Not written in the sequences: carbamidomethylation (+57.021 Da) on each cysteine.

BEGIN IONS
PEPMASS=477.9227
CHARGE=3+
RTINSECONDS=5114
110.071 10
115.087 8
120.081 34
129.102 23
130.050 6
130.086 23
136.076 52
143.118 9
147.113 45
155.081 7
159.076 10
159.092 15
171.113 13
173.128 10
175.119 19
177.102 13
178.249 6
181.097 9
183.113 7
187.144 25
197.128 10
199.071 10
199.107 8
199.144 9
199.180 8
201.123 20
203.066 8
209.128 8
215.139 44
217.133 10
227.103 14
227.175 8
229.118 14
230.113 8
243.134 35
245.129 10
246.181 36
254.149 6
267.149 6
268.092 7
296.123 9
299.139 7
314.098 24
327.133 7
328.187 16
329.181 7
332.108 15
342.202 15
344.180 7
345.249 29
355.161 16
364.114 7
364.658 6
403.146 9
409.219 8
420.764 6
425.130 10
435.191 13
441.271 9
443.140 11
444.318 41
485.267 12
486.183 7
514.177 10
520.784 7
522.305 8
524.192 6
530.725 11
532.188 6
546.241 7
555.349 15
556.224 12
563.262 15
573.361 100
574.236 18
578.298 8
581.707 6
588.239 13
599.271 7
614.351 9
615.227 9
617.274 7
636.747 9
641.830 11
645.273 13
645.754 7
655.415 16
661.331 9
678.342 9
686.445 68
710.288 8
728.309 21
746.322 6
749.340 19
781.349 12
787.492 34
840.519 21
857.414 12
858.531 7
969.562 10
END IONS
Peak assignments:
y1-H2O	129.102
y1-NH3	130.086
y1	147.113
y3++	173.128
VV internal	199.144
EV-CO internal	201.123
DS internal	203.066
a2	215.139
EV internal	229.118
b2	243.134
y2	246.181
EDS-H2O internal	314.098
EVV internal	328.187
EDS internal	332.108
LEV internal	342.202
TLE internal	344.180
y3	345.249
DSEA internal	403.146
y8-H2O++	420.764
LEVV internal	441.271
y4	444.318
a5	546.241
y5-H2O	555.349
b5-H2O	556.224
y5	573.361
b5	574.236
a6	617.274
b6	645.273
y6	686.445
b7-H2O	728.309
b7	746.322
y7	787.492
y8-H2O	840.519
y8	858.531
y9-H2O	969.562
Candidate: IEDSEATLEVVVK
Probability correct: 0.99
Mods: none
Elemental formula: C62H106N14O24
Bonds covered: 9 of 12
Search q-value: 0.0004
From protein: Aggrecan core protein (ACAN, P16112)
Location: 139-151
Observed mass: 1430.746 Da

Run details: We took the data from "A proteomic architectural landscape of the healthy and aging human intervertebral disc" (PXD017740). Taxon: Homo sapiens. Sample details: material: intervertebral disc; extract: 4M guanidine hydrochloride extract, tryptic peptides; fraction: high pH reversed-phase fraction 2. Enzyme: trypsin. The fragmentation method was HCD, and the measurements were made on Orbitrap Fusion Lumos.